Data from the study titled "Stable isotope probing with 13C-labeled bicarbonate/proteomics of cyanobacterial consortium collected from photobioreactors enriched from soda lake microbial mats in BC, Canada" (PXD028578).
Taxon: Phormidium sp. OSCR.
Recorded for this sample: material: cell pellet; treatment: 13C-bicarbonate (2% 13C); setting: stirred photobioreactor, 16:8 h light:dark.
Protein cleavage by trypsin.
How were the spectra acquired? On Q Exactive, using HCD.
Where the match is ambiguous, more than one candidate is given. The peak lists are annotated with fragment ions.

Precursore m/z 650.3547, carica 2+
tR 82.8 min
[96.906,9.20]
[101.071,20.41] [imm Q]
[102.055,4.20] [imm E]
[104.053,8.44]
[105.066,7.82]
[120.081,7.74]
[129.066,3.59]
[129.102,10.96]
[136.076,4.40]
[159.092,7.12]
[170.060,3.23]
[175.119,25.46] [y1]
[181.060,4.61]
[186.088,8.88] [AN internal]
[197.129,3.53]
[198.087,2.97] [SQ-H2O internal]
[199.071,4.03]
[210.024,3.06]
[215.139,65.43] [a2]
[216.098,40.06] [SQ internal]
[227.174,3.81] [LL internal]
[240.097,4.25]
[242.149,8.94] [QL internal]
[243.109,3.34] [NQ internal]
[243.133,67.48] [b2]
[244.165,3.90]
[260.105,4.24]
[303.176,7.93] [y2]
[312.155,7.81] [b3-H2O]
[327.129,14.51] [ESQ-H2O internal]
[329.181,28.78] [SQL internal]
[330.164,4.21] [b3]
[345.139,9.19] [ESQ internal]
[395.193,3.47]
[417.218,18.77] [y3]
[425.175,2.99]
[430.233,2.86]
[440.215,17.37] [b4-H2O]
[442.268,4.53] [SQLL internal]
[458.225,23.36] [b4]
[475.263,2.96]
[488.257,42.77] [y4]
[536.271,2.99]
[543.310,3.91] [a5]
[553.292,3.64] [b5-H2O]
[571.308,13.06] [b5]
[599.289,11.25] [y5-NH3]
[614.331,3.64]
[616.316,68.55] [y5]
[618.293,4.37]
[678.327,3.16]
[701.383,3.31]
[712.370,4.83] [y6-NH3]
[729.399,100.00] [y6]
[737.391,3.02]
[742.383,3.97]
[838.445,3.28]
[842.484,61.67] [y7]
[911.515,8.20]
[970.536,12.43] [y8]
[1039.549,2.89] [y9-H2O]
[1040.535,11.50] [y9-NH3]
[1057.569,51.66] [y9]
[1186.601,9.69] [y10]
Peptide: IESQLLQANQR (99%)
Modifications: none; Molecular formula: C54H94N18O19; Explained intensity: 85%